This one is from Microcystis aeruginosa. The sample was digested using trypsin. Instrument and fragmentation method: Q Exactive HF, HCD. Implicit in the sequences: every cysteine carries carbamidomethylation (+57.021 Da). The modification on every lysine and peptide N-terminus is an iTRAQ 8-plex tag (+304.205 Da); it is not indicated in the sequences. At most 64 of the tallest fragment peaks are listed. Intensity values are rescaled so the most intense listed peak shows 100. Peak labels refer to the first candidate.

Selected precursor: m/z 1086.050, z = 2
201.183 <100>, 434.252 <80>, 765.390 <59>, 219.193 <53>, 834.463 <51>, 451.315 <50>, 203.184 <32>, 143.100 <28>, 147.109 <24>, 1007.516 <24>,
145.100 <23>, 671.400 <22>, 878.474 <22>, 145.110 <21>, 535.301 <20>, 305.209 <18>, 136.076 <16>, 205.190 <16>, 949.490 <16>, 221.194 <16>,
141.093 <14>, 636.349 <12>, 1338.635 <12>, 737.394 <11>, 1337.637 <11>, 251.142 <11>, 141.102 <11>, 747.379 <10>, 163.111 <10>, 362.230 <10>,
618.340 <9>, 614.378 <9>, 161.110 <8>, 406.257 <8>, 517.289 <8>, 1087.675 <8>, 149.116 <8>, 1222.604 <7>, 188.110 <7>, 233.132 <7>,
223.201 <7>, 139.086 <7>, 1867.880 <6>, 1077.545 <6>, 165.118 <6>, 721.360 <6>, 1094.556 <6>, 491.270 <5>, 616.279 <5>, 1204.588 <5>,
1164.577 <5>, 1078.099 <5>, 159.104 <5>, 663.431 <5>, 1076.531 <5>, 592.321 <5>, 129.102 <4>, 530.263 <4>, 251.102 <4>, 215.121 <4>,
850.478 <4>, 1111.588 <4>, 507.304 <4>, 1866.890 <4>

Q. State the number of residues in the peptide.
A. 13 amino acid residues.

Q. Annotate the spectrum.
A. 451.315: y1 +K | 614.378: y2 +Y | 671.400: y3 +G | 834.463: y4 +Y | 949.490: y5 +N(deam) | 1077.545: y6 +Q | 1164.577: y7 +S | 434.252: b1 +E | 535.301: b2 +T | 636.349: b3 +T | 765.390: b4 +E | 878.474: b5 +I | 1007.516: b6 +E | 1094.556: b7 +S | 1222.604: b8 +Q | 1337.637: b9 +N(deam) | 517.289: b2-H2O | 618.340: b3-H2O | 747.379: b4-H2O | 1076.531: b7-H2O | 1204.588: b8-H2O | 406.257: a1 | 507.304: a2 | 737.394: a4 | 850.478: a5 | 136.076: immonium Y | 305.209: whole tag | 1338.635: b9 isotope

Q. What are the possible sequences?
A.
#1 ETTEIESQN(deam)YGYK, probability 0.99